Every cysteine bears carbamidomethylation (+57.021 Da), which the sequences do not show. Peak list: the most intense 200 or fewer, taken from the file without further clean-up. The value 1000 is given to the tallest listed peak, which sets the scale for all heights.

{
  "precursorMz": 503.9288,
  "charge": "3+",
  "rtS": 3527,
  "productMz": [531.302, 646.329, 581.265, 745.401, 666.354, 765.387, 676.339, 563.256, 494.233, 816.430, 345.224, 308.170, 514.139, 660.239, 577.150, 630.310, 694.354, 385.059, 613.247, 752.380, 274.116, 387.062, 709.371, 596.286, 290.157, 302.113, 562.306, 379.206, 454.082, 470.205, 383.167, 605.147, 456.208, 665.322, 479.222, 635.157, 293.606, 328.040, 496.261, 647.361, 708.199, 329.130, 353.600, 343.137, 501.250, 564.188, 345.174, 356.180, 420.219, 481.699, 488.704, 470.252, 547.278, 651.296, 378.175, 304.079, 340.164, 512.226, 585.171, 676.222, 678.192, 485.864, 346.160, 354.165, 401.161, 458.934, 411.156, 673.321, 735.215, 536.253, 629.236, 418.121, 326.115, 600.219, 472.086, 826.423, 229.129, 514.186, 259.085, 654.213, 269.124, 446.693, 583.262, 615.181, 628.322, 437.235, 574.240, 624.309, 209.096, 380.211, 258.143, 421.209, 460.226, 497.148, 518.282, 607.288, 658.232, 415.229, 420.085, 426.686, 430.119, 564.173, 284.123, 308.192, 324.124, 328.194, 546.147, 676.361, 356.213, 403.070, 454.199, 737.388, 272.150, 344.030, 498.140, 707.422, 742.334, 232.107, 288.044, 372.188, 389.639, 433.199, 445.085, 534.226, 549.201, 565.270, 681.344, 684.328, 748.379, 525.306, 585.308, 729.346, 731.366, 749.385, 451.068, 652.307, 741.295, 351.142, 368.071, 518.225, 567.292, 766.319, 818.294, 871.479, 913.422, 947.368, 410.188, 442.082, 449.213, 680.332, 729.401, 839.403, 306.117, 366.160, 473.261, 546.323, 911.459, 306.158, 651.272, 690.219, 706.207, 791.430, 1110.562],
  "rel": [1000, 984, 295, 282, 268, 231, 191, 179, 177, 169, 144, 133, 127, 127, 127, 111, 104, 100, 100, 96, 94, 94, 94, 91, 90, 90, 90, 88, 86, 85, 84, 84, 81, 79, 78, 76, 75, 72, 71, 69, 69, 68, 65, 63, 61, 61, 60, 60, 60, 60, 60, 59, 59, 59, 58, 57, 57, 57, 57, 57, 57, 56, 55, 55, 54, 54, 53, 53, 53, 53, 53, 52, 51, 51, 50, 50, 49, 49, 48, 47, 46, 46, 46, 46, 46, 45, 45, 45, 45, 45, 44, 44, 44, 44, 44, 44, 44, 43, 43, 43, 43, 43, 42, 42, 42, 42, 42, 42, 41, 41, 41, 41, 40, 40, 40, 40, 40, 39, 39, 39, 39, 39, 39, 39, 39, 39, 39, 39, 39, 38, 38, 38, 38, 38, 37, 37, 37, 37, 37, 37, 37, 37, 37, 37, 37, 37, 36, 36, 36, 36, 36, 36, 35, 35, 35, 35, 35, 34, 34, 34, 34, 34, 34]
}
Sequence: GIHADSLAVDWVAR
ID confidence: very high, 99%
Alternatives: none
Modifications: none
Molecular formula: C67H104N20O20
Monoisotopic mass: 1508.7736 Da
Mass error: -6.0 ppm
Bonds covered: 9 of 13
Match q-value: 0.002
Protein match: Low-density lipoprotein receptor-related protein 2-like isoform X2 (LOC113072713, A0A6P6MYQ4)
Position in protein: 617-630
Measured neutral mass: 1508.765 Da
Order taken from the database: G1-H3, V12-R14
Fragment assignments: 531.302 (y4), 646.329 (y5), 581.265 (b6), 745.401 (y6), 666.354 (a7), 765.387 (b8), 676.339 (b7-H2O), 563.256 (b6-H2O), 494.233 (b5), 816.430 (y7), 345.224 (y3), 308.170 (b3), 694.354 (b7), 274.116 (int(DW-CO)), 290.157 (b3-H2O), 302.113 (int(DW)), 379.206 (b4), 229.129 (y2-NH3), 628.322 (y5-H2O), 380.211 (b4 isotope), 328.194 (y3-NH3), 737.388 (a8)

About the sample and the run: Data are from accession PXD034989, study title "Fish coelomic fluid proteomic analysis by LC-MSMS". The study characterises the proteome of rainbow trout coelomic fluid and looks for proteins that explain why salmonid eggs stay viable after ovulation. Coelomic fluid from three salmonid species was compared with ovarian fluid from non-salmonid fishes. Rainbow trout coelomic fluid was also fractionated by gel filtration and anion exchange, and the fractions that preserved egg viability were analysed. The protein sample was treated with trypsin for digestion. For these measurements the instrument was timsTOF Pro.